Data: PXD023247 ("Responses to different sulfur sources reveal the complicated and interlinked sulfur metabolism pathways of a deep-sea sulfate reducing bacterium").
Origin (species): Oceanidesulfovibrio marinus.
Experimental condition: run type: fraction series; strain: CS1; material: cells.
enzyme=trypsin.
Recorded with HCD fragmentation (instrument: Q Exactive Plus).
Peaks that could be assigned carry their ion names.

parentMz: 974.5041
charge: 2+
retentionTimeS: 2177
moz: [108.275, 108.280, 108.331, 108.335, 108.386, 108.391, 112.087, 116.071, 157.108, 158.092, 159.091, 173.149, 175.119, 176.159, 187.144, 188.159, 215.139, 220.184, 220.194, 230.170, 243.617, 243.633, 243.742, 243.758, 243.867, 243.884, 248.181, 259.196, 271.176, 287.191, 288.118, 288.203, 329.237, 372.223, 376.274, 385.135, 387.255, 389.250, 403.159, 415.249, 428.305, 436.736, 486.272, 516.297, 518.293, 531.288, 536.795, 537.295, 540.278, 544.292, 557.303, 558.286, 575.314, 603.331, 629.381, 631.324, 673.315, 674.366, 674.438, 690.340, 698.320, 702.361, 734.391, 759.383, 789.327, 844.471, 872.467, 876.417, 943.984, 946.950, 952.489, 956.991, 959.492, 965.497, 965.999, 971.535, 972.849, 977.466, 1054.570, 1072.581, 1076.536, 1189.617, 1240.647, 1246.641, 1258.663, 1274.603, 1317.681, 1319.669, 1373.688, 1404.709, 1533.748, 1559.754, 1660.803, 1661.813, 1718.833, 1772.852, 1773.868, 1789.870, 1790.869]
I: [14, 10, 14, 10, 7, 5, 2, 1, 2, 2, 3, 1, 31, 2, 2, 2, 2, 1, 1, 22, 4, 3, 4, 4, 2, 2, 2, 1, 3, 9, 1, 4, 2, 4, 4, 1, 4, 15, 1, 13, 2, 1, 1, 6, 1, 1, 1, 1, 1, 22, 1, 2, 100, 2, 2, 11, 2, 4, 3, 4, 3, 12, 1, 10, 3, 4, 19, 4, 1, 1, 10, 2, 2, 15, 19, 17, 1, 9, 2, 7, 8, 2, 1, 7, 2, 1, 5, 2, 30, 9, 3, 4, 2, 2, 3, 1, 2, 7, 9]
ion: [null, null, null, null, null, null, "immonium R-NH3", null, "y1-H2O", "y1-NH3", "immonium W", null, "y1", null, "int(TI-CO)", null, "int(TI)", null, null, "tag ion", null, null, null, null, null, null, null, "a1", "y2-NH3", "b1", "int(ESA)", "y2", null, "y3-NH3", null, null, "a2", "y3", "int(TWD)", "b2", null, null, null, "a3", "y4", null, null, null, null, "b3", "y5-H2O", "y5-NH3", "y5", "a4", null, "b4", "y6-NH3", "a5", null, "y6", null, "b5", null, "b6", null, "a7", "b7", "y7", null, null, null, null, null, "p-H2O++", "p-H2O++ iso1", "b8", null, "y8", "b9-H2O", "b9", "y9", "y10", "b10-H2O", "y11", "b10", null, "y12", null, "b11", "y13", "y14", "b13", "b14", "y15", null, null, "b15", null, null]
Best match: [TMT6plex]-GQESAGIVTWDGETIR [0.99]
Formula: C81[13C]4H135N22[15N]O29
Bonds covered: 15 of 15
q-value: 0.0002
Source protein: Amidophosphoribosyltransferase (purF, A0A6P1ZEC1)
Position in protein: 32-47
Residues whose order the peaks leave open: none